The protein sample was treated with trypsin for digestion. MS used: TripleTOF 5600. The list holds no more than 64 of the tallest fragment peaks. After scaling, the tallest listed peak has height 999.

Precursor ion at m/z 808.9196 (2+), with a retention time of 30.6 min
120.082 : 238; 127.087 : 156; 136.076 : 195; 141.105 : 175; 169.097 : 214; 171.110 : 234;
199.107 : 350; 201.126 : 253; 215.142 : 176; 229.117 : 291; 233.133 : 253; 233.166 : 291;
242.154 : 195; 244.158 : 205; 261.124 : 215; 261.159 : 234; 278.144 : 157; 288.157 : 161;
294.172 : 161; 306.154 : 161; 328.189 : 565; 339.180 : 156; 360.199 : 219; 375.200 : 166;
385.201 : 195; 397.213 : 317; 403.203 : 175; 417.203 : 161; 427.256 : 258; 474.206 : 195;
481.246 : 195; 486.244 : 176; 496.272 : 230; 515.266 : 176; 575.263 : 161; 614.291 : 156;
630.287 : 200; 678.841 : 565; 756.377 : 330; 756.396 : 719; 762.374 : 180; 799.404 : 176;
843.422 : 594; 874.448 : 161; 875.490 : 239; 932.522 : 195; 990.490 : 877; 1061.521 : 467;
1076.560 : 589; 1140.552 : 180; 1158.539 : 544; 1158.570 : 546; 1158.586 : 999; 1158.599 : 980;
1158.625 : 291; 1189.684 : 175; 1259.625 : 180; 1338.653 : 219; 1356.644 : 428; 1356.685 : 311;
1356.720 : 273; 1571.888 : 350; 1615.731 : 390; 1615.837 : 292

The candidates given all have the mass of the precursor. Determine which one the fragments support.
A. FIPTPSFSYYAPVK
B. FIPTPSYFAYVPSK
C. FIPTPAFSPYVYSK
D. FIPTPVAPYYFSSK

FIPTPAFSPYVYSK, listed as C. b and y ions matched in the spectrum: 6 for A, 6 for B, 11 for C and 6 for D.

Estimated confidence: high
Fragment matches: 397.21 y3, 496.27 y4, 756.40 y6, 843.42 y7, 990.49 y8, 1061.52 y9, 1158.59 y10, 1259.63 y11, 1356.69 y12, 678.84 y12^2, 261.16 b2, 1140.55 y10-18, 1338.65 y12-18, 233.17 a2, 120.08 Imm-F, 136.08 Imm-Y